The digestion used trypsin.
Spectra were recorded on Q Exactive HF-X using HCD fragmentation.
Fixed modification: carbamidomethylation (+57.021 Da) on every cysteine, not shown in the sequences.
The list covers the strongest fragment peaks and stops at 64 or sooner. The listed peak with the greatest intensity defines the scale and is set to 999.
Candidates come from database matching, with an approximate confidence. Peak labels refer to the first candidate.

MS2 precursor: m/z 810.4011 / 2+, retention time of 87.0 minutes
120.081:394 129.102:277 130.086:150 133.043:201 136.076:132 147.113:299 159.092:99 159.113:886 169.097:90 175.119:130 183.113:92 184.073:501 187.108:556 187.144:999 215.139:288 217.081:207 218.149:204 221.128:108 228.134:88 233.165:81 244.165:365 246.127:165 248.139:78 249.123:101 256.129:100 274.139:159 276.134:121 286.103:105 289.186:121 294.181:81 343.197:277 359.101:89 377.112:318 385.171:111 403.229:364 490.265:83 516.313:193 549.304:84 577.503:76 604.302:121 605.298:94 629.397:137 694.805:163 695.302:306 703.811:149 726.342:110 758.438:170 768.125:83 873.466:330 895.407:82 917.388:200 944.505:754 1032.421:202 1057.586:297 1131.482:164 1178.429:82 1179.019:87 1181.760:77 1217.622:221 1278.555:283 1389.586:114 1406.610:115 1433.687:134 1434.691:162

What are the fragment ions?
  147.113 y1 +K
  218.149 y2 +A
  289.186 y3 +A
  403.229 y4 +N
  516.313 y5 +I
  629.397 y6 +L
  758.438 y7 +E
  873.466 y8 +D
  944.505 y9 +A
  1057.586 y10 +L
  1217.622 y11 +C
  1433.687 y13 +SE
  187.108 b2 +SV
  274.139 b3 +S
  129.102 y1-H2O
  130.086 y1-NH3
  169.097 b2-H2O
  256.129 b3-H2O
  385.171 b4-H2O
  159.113 a2
  359.101 int SEC-H2O
  377.112 int SEC
  133.043 imm(C(cam))
  1434.691 y13 isotope

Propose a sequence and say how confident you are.
SVSECLADELINAAK
Assignment confidence: 0.99

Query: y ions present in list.
y1, y2, y3, y4, y5, y6, y7, y8, y9, y10, y11 and y13.

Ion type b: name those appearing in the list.
b2 and b3.

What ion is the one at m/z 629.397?
That peak, m/z 629.397, is y6: the last 6 residues (LINAAK), charge 1+.